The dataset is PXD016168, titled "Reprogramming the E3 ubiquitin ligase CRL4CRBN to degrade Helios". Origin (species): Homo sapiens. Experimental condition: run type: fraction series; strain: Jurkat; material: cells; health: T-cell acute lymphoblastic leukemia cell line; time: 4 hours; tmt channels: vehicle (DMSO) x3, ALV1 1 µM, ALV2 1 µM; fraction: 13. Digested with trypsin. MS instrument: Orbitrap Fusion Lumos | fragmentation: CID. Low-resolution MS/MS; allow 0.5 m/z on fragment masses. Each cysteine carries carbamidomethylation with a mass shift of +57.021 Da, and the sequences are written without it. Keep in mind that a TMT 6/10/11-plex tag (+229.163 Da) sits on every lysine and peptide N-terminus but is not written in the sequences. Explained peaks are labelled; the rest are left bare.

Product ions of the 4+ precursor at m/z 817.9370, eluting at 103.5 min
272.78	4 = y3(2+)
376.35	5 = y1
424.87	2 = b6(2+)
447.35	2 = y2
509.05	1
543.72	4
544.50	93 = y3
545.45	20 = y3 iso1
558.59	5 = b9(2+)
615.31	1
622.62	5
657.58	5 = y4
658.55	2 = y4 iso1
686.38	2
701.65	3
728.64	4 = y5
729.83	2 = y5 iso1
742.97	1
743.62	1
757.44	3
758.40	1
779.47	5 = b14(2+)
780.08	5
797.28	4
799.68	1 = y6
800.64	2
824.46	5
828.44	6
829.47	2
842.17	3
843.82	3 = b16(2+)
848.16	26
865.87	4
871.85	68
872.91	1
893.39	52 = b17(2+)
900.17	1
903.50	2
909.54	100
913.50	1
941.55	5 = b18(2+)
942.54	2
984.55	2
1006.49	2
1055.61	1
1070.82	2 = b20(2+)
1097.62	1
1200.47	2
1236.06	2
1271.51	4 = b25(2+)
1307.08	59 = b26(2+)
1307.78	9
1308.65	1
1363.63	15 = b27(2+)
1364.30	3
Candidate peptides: {"HAPSPEPAVQGTGVAGVPEESGDAAAIPAK": "99%"}
Modifications: only the fixed ones; Molecular formula: C137[13C]8H232N36[15N]2O47; Calculated monoisotopic mass: 3267.7141 Da; Cleavages seen: 13 of 29; Measured neutral mass: 3267.719 Da; Stretches of unproven order: H1-E6, P7-V9, Q10-V14, A15-G16, S21-A24